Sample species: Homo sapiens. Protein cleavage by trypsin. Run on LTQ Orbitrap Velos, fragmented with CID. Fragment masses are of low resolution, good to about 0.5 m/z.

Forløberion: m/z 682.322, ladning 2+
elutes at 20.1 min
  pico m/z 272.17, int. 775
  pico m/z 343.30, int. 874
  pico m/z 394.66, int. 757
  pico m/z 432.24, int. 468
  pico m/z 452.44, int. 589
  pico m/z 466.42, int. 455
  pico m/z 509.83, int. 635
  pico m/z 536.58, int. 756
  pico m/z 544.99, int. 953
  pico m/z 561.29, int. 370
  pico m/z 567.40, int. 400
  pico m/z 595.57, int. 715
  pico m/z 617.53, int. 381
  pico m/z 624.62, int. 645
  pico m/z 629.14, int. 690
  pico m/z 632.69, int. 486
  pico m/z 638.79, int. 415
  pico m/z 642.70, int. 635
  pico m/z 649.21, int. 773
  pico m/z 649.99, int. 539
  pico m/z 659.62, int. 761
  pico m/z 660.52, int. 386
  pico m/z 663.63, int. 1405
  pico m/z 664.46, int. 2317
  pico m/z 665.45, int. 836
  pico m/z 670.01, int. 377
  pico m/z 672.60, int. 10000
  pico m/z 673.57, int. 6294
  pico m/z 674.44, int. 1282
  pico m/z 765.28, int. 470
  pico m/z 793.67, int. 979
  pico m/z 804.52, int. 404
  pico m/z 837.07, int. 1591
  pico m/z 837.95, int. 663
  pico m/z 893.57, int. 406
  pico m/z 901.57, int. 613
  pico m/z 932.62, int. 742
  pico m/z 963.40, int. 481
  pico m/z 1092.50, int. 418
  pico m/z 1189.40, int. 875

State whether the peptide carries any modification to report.
Nope.

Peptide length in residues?
It has 11 residues.

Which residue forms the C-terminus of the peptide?
Arginine, written R.

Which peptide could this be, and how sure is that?
RDEMVATEQER
Match confidence: 95%
Alternative assignments: n/a

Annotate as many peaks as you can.
432.24: y3 | 561.29: y4 | 963.40: y8 | 1092.50: y9 | 272.17: b2 | 932.62: b8 | 1189.40: b10

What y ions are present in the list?
y3, y4, y8 and y9.

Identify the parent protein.
Sarcoplasmic/endoplasmic reticulum calcium ATPase 2 (ATP2A2, P16615), residues 236 to 246.

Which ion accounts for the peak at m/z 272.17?
The ion at m/z 272.17 is b2, corresponding to the first 2 residues (RD), charge 1+.

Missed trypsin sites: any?
The peptide has 1, after R1.